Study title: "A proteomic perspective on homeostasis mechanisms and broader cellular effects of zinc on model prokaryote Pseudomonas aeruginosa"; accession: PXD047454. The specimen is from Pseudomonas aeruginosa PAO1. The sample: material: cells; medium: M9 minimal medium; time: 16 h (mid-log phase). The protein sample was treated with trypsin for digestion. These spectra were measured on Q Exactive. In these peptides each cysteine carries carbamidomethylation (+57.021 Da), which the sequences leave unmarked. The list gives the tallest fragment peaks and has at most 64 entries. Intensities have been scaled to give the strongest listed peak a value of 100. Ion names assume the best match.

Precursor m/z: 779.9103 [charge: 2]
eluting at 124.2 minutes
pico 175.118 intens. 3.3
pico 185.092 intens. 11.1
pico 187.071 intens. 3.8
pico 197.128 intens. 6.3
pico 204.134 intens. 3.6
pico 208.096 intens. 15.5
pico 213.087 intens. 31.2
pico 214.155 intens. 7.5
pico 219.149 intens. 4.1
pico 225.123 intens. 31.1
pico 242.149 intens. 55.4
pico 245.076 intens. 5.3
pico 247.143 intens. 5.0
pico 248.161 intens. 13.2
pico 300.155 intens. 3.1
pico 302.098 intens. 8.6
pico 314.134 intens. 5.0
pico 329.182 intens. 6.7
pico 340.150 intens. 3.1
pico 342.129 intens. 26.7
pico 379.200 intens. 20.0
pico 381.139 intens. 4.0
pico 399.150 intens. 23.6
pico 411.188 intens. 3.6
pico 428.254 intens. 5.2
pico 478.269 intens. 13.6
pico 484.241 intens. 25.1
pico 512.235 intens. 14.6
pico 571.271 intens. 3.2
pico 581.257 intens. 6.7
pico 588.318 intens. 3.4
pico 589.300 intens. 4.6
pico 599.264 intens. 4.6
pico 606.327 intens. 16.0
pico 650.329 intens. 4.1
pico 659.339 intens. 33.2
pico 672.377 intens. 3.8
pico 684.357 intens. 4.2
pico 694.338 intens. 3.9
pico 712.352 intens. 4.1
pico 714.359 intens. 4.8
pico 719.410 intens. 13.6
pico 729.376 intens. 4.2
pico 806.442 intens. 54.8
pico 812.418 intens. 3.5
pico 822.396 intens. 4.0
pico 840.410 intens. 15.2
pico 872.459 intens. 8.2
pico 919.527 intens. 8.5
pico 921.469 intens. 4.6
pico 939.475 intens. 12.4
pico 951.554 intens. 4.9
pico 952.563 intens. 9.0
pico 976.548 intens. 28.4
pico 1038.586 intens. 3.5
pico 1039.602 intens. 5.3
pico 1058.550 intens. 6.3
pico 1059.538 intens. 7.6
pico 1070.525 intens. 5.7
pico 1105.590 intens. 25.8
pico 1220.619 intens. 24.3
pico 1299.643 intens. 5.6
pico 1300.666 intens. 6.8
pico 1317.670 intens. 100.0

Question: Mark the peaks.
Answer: y2 at 248.16, y3 at 379.20, y4 at 478.27, y5 at 606.33, y6 at 719.41, y7 at 806.44, y8 at 919.53, y9 at 976.55, y10 at 1105.59, y11 at 1220.62, y12 at 1317.67, y12^2 at 659.34, b2 at 242.15, b8 at 840.41, y5-H2O at 588.32, y5-NH3 at 589.30, y12-H2O^2 at 650.33, y13-H2O^2 at 714.36, b2-NH3 at 225.12, b8-H2O at 822.40, a2 at 214.16, a8 at 812.42, internal PD-CO at 185.09, internal EG at 187.07, internal PD at 213.09, internal DE at 245.08, internal EGI at 300.16, internal DEG at 302.10, internal SLQ at 329.18, internal PDE at 342.13, internal PDEG at 399.15, internal PDEGI at 512.24, internal PDEGIS at 599.26

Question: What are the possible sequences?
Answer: {"LQPDEGISLQVMTK": "very strong, 99%"}